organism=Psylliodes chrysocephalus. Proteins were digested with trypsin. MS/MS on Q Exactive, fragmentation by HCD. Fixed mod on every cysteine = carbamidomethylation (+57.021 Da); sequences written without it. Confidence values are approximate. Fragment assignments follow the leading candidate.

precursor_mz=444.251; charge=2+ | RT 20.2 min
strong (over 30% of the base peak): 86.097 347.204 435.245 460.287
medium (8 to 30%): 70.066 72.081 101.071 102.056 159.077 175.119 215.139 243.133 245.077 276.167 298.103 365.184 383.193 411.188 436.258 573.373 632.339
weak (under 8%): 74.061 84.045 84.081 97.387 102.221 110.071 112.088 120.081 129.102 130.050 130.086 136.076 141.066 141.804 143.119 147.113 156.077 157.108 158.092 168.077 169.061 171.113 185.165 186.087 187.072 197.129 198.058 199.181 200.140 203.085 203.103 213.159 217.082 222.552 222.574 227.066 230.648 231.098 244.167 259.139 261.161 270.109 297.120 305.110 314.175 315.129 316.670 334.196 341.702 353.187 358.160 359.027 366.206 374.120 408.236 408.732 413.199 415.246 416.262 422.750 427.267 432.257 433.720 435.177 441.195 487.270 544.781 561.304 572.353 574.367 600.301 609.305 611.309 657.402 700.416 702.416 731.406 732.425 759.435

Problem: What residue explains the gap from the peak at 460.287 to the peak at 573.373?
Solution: The gap comes to 113.086. The residue that fits is leucine or isoleucine (L/I), residue mass 113.084.

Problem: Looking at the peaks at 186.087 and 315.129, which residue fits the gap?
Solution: Delta = 129.042; match: glutamate (E) (residue mass 129.043).

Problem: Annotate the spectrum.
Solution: 175.119 is y1, 276.167 is y2, 347.204 is y3, 460.287 is y4, 230.648 is y4²⁺, 573.373 is y5, 702.416 is y6, 759.435 is y7, 186.087 is b2, 315.129 is b3, 157.108 is y1-H2O, 259.139 is y2-NH3, 168.077 is b2-H2O, 169.061 is b2-NH3, 297.120 is b3-H2O, 298.103 is b3-NH3, 411.188 is b4-NH3, 101.071 is a1, 158.092 is a2, 435.245 is precursor-H2O²⁺, 159.077 is GE-CO internal, 187.072 is GE internal, 74.061 is imm T, 84.045 is imm E-H2O, 86.097 is imm L/I, 102.056 is imm E, 112.088 is imm R-NH3

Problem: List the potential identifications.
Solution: {"QGELLATR": "99%"}
Another precursor seems to contribute: LEDELVAEKER/3 at m/z 444.23, with 243.133 is b2, 358.160 is b3, 432.257 is y3, 632.339 is y5, 731.406 is y6